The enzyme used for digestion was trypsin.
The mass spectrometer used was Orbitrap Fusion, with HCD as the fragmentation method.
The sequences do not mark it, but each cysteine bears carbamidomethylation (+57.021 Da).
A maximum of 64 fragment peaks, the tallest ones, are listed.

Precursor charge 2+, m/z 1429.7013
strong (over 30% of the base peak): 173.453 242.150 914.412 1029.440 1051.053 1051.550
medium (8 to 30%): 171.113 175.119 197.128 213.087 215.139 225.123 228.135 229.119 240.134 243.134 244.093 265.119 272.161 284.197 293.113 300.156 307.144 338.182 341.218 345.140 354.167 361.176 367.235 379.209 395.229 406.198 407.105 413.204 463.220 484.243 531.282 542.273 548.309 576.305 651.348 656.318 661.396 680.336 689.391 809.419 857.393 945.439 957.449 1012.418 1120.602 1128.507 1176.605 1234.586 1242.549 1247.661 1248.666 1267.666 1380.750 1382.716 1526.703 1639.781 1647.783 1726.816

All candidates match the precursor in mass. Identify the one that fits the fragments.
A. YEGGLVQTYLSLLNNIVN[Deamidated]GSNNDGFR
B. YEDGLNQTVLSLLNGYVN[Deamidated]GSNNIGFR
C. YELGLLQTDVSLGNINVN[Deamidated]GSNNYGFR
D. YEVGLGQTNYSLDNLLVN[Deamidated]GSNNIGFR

C

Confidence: 99%
Fragment assignments: y1 = 175.119, a2 = 265.119, int(LGL) = 284.197, b2 = 293.113, int(ELG) = 300.156, int(QTD) = 345.140, y3 = 379.209, b3 = 406.198, b4 = 463.220, y4 = 542.273, a5 = 548.309, b5 = 576.305, y5 = 656.318, a6 = 661.396, b6 = 689.391, y7 = 857.393, y8 = 914.412, y9-NH3 = 1012.418, y9 = 1029.440, y10 = 1128.507, y11 = 1242.549, y14 = 1526.703, y15 = 1639.781, y16 = 1726.816